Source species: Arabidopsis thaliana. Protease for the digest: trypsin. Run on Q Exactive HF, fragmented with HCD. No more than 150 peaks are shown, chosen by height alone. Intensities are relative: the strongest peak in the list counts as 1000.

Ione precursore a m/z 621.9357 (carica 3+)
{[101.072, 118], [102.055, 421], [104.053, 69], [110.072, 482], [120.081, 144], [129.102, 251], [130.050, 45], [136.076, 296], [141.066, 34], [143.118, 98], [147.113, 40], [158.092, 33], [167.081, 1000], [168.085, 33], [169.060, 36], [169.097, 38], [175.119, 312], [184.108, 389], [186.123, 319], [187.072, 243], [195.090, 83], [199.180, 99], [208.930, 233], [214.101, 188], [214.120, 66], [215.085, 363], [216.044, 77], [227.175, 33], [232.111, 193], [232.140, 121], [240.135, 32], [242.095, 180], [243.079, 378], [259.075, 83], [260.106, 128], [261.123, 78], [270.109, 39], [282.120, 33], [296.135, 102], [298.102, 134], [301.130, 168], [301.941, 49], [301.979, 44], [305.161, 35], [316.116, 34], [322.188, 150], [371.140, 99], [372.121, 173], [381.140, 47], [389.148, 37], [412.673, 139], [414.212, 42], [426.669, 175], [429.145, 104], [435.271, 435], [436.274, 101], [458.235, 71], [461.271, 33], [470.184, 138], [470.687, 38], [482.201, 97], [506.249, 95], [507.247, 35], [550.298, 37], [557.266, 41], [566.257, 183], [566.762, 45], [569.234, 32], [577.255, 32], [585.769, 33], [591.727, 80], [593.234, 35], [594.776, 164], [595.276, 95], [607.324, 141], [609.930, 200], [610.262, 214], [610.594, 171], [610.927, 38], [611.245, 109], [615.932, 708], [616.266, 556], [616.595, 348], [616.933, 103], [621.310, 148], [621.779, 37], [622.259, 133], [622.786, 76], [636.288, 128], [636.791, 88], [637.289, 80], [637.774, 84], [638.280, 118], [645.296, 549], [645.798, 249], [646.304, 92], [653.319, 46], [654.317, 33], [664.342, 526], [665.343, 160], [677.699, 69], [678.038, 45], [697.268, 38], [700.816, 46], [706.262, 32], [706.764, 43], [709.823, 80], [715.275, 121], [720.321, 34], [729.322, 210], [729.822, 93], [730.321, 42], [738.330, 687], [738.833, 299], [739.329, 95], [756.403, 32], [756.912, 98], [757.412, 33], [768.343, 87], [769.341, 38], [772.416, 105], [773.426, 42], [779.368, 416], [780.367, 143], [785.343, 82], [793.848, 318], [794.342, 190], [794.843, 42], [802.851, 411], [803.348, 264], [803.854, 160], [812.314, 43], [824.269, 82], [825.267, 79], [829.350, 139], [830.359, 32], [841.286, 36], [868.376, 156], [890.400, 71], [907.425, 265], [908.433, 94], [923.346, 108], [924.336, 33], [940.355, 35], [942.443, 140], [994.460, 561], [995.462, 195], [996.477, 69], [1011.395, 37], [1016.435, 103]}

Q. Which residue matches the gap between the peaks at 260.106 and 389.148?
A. The observed gap, 129.042, agrees with the residue mass of glutamate (E), 129.043.

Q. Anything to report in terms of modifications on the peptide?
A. None to report.

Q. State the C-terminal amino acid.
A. Arginine, symbol R.

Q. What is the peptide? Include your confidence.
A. QMEGETGHSQDGGDLFR, probability 99%

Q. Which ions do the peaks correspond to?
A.
- 175.12: y1+ +R
- 322.19: y2+ +F
- 435.27: y3+ +L
- 550.30: y4+ +D
- 607.32: y5+ +G
- 664.34: y6+ +G
- 779.37: y7+ +D
- 907.43: y8+ +Q
- 994.46: y9+ +S
- 566.26: y10++ +H
- 594.78: y11++ +G
- 645.30: y12++ +T
- 709.82: y13++ +E
- 738.33: y14++ +G
- 802.85: y15++ +E
- 868.38: y16++ +M
- 260.11: b2+ +QM
- 389.15: b3+ +E
- 715.28: b14++
- 158.09: y1-NH3+
- 305.16: y2-NH3+
- 890.40: y8-NH3+
- 585.77: y11-H2O++
- 636.29: y12-H2O++
- 700.82: y13-H2O++
- 729.32: y14-H2O++
- 793.85: y15-H2O++
- 242.10: b2-H2O+
- 243.08: b2-NH3+
- 371.14: b3-H2O+
- 372.12: b3-NH3+
- 429.15: b4-NH3+
- 426.67: b8-H2O++
- 940.36: b9-NH3+
- 470.18: b9-H2O++
- 591.73: b11-H2O++
- 706.26: b14-H2O++
- 706.76: b14-NH3++
- 101.07: a1+
- 232.11: a2+
- 615.93: parent-H2O+++
- 169.06: internal-EG-H2O
- 187.07: internal-EG
- 195.09: internal-GH
- 282.12: internal-GHS
- 296.14: internal-TGH
- 298.10: internal-EGE-H2O
- 316.12: internal-EGE
- 102.06: immonium E
- 104.05: immonium M
- 110.07: immonium H
- 120.08: immonium F
- 436.27: y3+ 13C
- 470.69: b9-H2O++ 13C
- 566.76: y10++ 13C
- 595.28: y11++ 13C
- 616.27: parent-H2O+++ 13C
- 616.60: parent-H2O+++ 13C2
- 616.93: parent-H2O+++ 13C3
- 636.79: y12-H2O++ 13C
- 637.29: y12-H2O++ 13C2
- 645.80: y12++ 13C
- 646.30: y12++ 13C2
- 665.34: y6+ 13C
- 729.82: y14-H2O++ 13C
- 730.32: y14-H2O++ 13C2
- 738.83: y14++ 13C
- 739.33: y14++ 13C2
- 780.37: y7+ 13C
- 803.35: y15++ 13C
- 803.85: y15++ 13C2
- 908.43: y8+ 13C
- 995.46: y9+ 13C